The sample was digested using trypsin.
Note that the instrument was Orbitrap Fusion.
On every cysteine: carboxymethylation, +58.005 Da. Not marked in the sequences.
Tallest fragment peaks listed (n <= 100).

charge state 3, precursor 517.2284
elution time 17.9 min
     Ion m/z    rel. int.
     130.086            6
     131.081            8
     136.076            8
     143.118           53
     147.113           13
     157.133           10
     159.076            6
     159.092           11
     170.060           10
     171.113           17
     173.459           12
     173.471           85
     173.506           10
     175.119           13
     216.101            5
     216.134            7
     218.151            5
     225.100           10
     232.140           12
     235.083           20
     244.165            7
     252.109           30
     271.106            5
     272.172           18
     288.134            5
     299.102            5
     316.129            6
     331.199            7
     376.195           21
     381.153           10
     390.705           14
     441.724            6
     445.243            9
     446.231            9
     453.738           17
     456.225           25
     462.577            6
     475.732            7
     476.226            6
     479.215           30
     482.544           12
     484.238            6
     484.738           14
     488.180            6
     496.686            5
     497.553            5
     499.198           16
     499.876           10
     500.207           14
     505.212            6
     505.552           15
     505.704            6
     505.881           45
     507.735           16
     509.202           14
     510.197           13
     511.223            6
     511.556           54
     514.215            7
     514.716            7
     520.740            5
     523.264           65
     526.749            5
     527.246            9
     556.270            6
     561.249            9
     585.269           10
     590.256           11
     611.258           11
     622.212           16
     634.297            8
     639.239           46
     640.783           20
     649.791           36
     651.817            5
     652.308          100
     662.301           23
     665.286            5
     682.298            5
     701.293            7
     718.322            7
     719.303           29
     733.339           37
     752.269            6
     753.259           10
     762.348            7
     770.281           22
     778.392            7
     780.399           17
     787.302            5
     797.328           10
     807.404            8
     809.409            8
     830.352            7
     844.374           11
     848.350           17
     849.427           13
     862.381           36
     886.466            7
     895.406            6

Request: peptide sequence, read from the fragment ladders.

The precursor ion at m/z 517.2284 carries charge 3+, so its neutral mass is 1548.663 Da.

Reading the y ions from the C-terminus, with water plus a proton (19.018) as the start:
y1 175.119: +156.101 = R
y3 376.195: +201.076 = tentatively N + S, order unknown
y4 523.264: +147.069 = F
y5 652.308: +129.044 = E
y6 780.399: +128.091 = K
Delta (MH+ - last y): 769.27 = an unread stretch

b series, reading in from the N-terminus, initial value a proton (1.007):
b2 252.109: +251.102 = tentatively H + N, order unknown
b3 381.153: +129.044 = E
b4 510.197: +129.044 = E
b5 639.239: +129.042 = E
b6 770.281: +131.042 = M

These singly charged ions give only part of the sequence: [251.102]EEEMKEF[201.076]R.

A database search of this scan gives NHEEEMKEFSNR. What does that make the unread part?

Gap 251.102 -> NH (251.102)
Gap 201.076 -> SN (201.075)
The whole peptide comes to 1548.663 Da, against 1548.663 measured.

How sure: 99%
Ions assigned:
175.119	y1
235.083	b2-NH3
252.109	b2
376.195	y3
381.153	b3
390.705	y6++
456.225	y7++
479.215	y11+++
505.212	b8-H2O++
505.704	b8-NH3++
510.197	b4
511.223	p-H2O+++
511.556	p-NH3+++
514.215	b8++
514.716	b8++ iso1
523.264	y4
585.269	y9++
622.212	b5-NH3
634.297	y5-H2O
639.239	b5
640.783	y10-H2O++
649.791	y10++
652.308	y5
718.322	y11++
752.269	b6-H2O
753.259	b6-NH3
770.281	b6
780.399	y6